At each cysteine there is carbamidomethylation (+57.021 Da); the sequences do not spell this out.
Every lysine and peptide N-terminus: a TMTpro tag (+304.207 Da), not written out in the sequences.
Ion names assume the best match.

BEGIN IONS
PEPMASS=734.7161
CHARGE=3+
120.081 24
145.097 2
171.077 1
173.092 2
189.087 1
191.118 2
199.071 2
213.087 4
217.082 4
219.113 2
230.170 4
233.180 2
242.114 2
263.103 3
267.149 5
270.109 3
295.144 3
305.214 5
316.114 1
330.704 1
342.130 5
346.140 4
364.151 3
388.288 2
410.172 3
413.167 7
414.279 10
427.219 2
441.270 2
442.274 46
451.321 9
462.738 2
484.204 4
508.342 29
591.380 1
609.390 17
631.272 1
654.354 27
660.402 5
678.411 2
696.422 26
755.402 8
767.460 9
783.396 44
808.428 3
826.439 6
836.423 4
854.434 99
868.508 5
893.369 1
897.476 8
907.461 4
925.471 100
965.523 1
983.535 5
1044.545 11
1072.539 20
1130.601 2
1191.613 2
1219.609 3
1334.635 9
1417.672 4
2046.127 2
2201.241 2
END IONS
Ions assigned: 451.321 -> y1+ +K, 508.342 -> y2+ +G, 609.390 -> y3+ +T, 696.422 -> y4+ +S, 767.460 -> y5+ +A, 868.508 -> y6+ +T, 983.535 -> y7+ +D, 1130.601 -> y8+ +F, 442.274 -> b1+ +H, 654.354 -> b3+ +PD, 783.396 -> b4+ +E, 854.434 -> b5+ +A, 925.471 -> b6+ +A, 1072.539 -> b7+ +F, 1219.609 -> b8+ +F, 1334.635 -> b9+ +D, 591.380 -> y3-H2O+, 678.411 -> y4-H2O+, 965.523 -> y7-H2O+, 836.423 -> b5-H2O+, 907.461 -> b6-H2O+, 1417.672 -> b10-H2O+, 414.279 -> a1+, 755.402 -> a4+, 826.439 -> a5+, 897.476 -> a6+, 1044.545 -> a7+, 1191.613 -> a8+, 145.097 -> internal TA-CO, 171.077 -> internal ST-H2O, 173.092 -> internal TA, 189.087 -> internal ST, 191.118 -> internal AF-CO, 199.071 -> internal DT-H2O, 213.087 -> internal PD, 217.082 -> internal DT, 219.113 -> internal AF, 263.103 -> internal FD, 267.149 -> internal FF-CO, 295.144 -> internal FF, 316.114 -> internal DEA, 342.130 -> internal PDE, 346.140 -> internal FDT-H2O, 364.151 -> internal FDT, 410.172 -> internal FFD, 413.167 -> internal PDEA, 484.204 -> internal PDEAA, 631.272 -> internal PDEAAF, 120.081 -> immonium F, 305.214 -> intact tag
Possible peptides:
  HPDEAAFFDTASTGK | 0.99
Monoisotopic mass: 2201.1250 Da
Error: +0.7 ppm
Intensity explained: 95%
Backbone bonds with an ion: 13 of 14
From protein: Fibrinogen alpha chain (FGA, P02671)
Position in protein: 513-527
Protein's organism: Homo sapiens
Precursor neutral mass: 2201.126 Da
Stretches of unproven order: P2-D3

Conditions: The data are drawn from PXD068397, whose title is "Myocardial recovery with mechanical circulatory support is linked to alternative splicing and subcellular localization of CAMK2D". Taxon: Homo sapiens. The digestion used trypsin. Instrument: Q Exactive HF-X. Charge deconvolution was applied to those fragments whose charge was readable.